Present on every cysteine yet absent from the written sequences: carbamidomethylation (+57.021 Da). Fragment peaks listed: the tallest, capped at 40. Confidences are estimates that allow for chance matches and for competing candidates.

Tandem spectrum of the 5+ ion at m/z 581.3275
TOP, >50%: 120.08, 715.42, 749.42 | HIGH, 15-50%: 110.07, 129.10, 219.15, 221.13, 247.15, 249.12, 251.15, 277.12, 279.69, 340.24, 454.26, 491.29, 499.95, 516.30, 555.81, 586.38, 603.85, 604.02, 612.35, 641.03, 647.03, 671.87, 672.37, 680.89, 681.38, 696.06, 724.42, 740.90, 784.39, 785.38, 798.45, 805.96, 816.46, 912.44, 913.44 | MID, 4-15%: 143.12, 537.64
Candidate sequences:
#1 [Acetyl]-AVKVFETFEAKIHHLETRPAQRPR | 90%
Calculated mass: 2901.5726 Da
Mass error: +9.8 ppm
Explained intensity: 64%
Cleavages seen: 10 of 23
Annotated peaks: 110.07 is imm. H; 120.08 is imm. F; 219.15 is VF-CO internal; 221.13 is TF-CO internal; 247.15 is VF internal; 249.12 is TF internal; 251.15 is IH internal; 277.12 is FE internal; 454.26 is y11+++; 491.29 is y8++; 499.95 is y12+++; 537.64 is y13+++; 555.81 is y9++; 603.85 is y10-NH3++; 604.02 is y15+++; 612.35 is y10++; 647.03 is y16+++; 672.37 is y11-NH3++; 680.89 is y11++; 681.38 is y11++ isotope; 696.06 is y17+++; 724.42 is y6; 740.90 is y12-NH3++; 749.42 is y12++; 805.96 is y13++

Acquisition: organism=Homo sapiens. Protease used: trypsin. Ion dissociation was performed by HCD.